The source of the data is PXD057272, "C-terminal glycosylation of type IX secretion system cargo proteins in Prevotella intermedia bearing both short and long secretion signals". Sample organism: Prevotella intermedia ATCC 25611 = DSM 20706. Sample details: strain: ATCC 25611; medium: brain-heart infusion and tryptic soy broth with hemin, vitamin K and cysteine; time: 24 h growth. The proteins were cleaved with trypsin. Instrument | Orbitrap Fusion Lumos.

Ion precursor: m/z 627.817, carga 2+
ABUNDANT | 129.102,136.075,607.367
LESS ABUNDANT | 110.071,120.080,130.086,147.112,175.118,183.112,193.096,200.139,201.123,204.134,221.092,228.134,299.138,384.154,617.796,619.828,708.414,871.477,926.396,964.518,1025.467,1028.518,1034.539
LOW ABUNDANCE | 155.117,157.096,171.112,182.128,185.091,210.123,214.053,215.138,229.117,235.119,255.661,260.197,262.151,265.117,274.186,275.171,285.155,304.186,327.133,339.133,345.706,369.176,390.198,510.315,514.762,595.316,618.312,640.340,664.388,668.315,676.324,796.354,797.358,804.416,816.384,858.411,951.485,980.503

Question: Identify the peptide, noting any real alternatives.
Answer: GYYYTPHVVR
Estimated probability: 0.99

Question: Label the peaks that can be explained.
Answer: 175.12 = y1, 274.19 = y2, 510.32 = y4, 607.37 = y5, 304.19 = y5^2, 708.41 = y6, 871.48 = y7, 1034.54 = y8, 221.09 = b2, 384.15 = b3, 345.71 = y6-18^2, 193.10 = a2, 235.12 = int(PH), 265.12 = int(YT), 299.14 = int(YY-28), 327.13 = int(YY), 110.07 = imm H, 136.08 = imm Y
Likely also present: NIGIM[+15.9949]AHIDAGK (2+), giving 147.11 = y1, 204.13 = y2, 228.13 = b2, 275.17 = y3, 285.16 = b3, 390.20 = y4, 640.34 = y6, 858.41 = y8, 1028.52 = y10